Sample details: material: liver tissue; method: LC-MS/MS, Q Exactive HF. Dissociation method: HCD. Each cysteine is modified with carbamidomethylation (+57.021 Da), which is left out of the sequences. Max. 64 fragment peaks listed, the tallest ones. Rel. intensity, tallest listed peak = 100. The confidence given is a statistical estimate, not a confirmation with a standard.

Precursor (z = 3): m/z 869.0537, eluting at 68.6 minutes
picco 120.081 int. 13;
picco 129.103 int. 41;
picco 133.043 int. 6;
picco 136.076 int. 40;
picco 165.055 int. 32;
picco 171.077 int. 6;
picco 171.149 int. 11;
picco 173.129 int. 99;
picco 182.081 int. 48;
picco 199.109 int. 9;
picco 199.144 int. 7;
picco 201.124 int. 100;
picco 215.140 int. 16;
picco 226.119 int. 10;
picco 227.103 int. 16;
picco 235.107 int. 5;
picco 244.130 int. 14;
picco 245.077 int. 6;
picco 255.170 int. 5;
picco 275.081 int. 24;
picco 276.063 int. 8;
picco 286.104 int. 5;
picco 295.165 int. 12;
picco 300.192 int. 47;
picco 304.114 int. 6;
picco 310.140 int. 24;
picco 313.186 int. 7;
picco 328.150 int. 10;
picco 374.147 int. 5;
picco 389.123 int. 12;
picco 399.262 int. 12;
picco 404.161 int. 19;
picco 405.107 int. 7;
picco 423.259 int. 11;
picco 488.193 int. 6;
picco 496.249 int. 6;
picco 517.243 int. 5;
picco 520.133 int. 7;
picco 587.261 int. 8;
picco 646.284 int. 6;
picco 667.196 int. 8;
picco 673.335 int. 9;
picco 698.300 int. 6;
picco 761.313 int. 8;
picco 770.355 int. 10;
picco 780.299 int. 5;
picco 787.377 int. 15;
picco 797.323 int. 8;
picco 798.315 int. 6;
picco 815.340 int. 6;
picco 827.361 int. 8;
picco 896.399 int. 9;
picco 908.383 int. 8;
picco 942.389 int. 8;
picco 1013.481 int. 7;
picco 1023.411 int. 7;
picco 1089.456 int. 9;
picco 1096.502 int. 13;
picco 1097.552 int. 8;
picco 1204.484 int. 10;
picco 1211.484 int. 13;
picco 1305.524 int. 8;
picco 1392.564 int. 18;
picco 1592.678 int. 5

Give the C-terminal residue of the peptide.
Tyrosine (Y).

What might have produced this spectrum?
TVVVNCNPETVSTDFDECDKLY - 0.99

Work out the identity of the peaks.
201.124: b2
173.129: a2
182.081: y1
300.192: b3
136.076: immonium Y
275.081: internal-NC
310.140: internal-PET-H2O
404.161: internal-CDK
1392.564: y11
227.103: internal-PE
787.377: b7
244.130: internal-DK
120.081: immonium F
1096.502: b10-H2O
295.165: y2
399.262: b4
389.123: internal-NCN
171.149: internal-VV-CO
423.259: y3
770.355: b7-NH3
1204.484: y9
328.150: internal-PET
673.335: b6
1089.456: y8
199.109: internal-PE-CO
1305.524: y10
276.063: internal-CD
942.389: y7
827.361: y6
405.107: internal-DEC
520.133: internal-DECD
1013.481: b9
199.144: internal-VV
313.186: internal-VVN
133.043: immonium C(cam)
488.193: internal-VNCN
245.077: internal-DE
304.114: internal-STD
374.147: internal-VNC
286.104: internal-STD-H2O
517.243: internal-CDKL
1592.678: y13

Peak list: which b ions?
b2, b3, b4, b6, b7 and b9.

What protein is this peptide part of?
Carbamoyl-phosphate synthase [ammonia], mitochondrial (CPS1, P31327), residues 1010 to 1031.